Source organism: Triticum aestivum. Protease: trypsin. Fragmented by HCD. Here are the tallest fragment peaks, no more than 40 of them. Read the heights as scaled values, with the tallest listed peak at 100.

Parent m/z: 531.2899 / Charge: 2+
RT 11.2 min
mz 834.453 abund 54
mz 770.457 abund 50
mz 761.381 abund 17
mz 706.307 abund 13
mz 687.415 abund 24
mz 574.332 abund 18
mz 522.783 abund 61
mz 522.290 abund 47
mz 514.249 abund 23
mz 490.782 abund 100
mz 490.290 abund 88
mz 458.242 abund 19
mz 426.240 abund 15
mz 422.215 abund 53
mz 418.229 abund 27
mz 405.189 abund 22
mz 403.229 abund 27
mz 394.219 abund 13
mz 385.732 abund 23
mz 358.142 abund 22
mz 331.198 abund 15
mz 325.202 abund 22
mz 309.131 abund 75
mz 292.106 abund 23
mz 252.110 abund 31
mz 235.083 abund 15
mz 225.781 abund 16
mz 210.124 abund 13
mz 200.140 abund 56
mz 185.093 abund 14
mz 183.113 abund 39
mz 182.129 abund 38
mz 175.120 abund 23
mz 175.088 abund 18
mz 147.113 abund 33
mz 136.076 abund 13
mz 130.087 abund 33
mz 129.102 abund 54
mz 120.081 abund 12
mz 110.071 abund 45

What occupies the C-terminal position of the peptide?
K, that is, lysine.

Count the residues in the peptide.
9 residues in total.

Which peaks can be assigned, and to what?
{"147.113": "y1", "418.229": "y4", "574.332": "y5", "687.415": "y6", "834.453": "y7", "458.242": "b8(2+)", "129.102": "y1-H2O", "130.087": "y1-NH3", "770.457": "y7-CH4SO", "210.124": "b2-H2O", "358.142": "b3-NH3", "200.140": "a2", "522.290": "p-H2O(2+)", "522.783": "p-NH3(2+)"}

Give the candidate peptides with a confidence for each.
- QVM[Oxidation]IRPSSK (very high, 99%)

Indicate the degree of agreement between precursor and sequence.
The calculated m/z equals 531.2922; accordingly, the error equals -4.4 ppm.